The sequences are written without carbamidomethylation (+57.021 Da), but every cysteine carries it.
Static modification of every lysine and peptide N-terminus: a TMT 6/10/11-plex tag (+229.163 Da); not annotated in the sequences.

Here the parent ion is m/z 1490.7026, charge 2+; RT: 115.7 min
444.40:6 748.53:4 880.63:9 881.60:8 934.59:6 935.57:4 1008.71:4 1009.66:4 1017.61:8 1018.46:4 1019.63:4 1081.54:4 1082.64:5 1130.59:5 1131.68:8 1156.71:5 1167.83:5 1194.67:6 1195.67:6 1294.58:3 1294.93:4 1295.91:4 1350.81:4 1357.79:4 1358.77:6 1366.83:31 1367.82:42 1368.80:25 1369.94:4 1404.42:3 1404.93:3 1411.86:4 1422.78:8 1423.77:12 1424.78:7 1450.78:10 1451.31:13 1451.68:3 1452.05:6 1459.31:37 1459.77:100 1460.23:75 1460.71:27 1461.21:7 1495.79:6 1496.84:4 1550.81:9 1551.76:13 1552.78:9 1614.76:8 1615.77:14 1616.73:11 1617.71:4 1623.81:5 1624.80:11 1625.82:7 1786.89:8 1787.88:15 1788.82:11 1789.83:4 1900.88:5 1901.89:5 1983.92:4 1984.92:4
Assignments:
444.40,b2
748.53,b5
880.63,y7
934.59,b6
935.57,b6 M+1
1008.71,y8
1081.54,b7
1194.67,b8
1357.79,b9
1366.83,y11
1614.76,b11
1623.81,y13
1786.89,y14
Sequences that fit:
1. VDSGCWM[Oxidation]LYEQPNFQGPQYFLR (confidence 45%)
2. VDSGCWM[Oxidation]IYEQPNFQGPQYFLR (confidence 45%)
The I/L forms fit the peaks equally well.

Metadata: Organisms in this study: Homo sapiens and Bos taurus. The sample: material: eye lens; extract: tryptic peptides, high-pH reversed-phase fraction; fraction: 4. Enzymatic digestion was performed using trypsin. Fragmentation was carried out by CID, with Orbitrap Fusion Lumos as the instrument. Expect fragment mass errors of up to 0.5 m/z.